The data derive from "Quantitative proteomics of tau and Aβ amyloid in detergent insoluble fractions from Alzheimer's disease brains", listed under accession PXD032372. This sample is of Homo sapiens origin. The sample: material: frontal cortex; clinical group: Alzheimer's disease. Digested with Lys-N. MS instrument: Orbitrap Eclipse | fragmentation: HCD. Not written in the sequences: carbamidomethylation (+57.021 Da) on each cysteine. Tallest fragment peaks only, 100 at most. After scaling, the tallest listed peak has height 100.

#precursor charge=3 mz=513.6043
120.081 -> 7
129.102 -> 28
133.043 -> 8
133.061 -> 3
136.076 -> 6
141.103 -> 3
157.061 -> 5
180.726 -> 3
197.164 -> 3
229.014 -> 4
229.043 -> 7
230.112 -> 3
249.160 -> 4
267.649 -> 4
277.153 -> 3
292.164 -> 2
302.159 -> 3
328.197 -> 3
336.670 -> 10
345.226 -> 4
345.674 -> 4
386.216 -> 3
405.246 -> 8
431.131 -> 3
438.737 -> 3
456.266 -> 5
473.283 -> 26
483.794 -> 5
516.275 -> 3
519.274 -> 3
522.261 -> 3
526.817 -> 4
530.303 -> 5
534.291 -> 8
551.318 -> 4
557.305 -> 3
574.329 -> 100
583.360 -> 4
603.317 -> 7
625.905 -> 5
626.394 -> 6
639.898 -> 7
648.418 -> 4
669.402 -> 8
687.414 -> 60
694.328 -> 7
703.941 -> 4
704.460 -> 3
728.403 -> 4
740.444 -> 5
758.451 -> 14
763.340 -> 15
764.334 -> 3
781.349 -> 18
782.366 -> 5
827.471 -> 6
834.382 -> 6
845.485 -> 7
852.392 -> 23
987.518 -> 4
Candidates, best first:
  KYLECSALTQRGL - 99%
Modified residues: only the fixed ones
Chemical formula: C66H111N19O21S
Error: -0.8 ppm
Explained intensity: 68%
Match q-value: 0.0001
Precursor neutral mass: 1537.791 Da
Residues whose order the peaks leave open: K1-Y2, R11-L13
Peaks accounted for:
- y5, 574.329
- y6, 687.414
- y4, 473.283
- b7, 852.392
- b6, 781.349
- b6-H2O, 763.340
- y7, 758.451
- Imm-C(cam), 133.043
- b3, 405.246
- b4, 534.291
- y6-H2O, 669.402
- y8, 845.485
- b5, 694.328
- y8-H2O, 827.471
- b7-H2O, 834.382
- Imm-Y, 136.076
- y7-H2O, 740.444
- y3, 345.226
- int. YL-CO, 249.160
- b4^2+, 267.649
- b6-NH3, 764.334
- y5-NH3, 557.305
- int. TQR, 386.216
- int. YL, 277.153
- y3-NH3, 328.197
- b4-H2O, 516.275
- int. TQ, 230.112
- b2, 292.164